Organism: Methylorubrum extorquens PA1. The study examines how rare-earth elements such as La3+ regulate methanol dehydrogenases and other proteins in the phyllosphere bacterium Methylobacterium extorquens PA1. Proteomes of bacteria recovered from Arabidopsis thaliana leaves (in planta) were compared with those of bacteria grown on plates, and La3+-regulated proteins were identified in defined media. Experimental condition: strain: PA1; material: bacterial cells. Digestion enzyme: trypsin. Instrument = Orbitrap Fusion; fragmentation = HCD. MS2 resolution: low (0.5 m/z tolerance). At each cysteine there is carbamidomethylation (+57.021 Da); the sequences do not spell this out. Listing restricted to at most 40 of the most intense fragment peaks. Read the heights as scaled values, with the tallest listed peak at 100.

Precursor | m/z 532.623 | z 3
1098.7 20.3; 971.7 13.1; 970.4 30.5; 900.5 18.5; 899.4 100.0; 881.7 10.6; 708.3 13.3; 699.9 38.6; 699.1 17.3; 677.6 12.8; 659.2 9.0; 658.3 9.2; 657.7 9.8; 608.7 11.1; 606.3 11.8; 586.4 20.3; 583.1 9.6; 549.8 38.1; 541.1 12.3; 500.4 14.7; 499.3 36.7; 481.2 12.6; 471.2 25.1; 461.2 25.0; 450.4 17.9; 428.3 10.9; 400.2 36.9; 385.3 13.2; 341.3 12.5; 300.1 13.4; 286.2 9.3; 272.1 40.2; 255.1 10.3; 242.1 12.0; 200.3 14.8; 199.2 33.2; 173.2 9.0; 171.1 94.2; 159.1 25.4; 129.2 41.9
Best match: VVWLKAPTDDAGAPR
How sure: very high
Modified residues: none | Elemental formula: C72H114N20O21 | Monoisotopic mass: 1594.8467 Da | Bond coverage: 9 of 14 | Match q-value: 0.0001 | Neutral mass: 1594.847 Da
Fragment matches: Imm-W 159.1; a2 171.1; b2 199.2; y2-NH3 255.1; y2 272.1; b3 385.3; y4 400.2; y9++ 450.4; y5 471.2; y11++ 549.8; y6 586.4; y12++ 606.3; y13++ 699.9; y9 899.4; y9 M+1 900.5; y10 970.4; y11 1098.7